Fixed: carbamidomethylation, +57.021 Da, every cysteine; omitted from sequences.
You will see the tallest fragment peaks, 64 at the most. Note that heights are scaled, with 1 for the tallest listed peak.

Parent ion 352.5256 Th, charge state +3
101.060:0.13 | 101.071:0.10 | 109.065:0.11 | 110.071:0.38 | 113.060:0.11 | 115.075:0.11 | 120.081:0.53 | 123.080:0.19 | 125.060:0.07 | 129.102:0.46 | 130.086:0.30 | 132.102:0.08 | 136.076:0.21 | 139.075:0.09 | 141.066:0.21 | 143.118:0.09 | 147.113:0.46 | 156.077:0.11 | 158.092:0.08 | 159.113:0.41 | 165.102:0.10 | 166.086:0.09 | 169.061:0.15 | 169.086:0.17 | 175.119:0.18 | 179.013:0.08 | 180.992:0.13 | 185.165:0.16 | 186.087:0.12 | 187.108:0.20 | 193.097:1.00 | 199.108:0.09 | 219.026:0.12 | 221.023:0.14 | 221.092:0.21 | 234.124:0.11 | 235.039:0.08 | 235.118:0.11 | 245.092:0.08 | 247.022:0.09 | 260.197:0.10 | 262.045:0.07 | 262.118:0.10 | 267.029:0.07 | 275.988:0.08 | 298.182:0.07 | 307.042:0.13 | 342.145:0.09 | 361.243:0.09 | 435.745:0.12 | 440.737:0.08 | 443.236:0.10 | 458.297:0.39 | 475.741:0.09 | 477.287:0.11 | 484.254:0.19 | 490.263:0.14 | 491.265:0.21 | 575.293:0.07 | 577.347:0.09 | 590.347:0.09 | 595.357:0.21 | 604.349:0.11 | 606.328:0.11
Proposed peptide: ANFQHPTLK
Posterior probability: 99%
Modifications: none; Chemical formula: C48H74N14O13; Calculated mass: 1054.5560 Da; Error: -1.0 ppm; Intensity explained: 36%; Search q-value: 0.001; Precursor neutral mass: 1054.555 Da; Peptide ends: one end was not made by the enzyme
What each peak is: 101.071 [imm(Q)], 110.071 [imm(H)], 120.081 [imm(F)], 129.102 [y1-H2O], 130.086 [y1-NH3], 147.113 [y1], 158.092 [a2], 169.061 [b2-NH3], 186.087 [b2], 260.197 [y2], 298.182 [y5++], 361.243 [y3], 435.745 [y7++], 458.297 [y4], 484.254 [y8-NH3++], 577.347 [y5-H2O], 595.357 [y5]

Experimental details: Peptides were generated by digestion with trypsin. Acquisition: HCD on Orbitrap Exploris 480.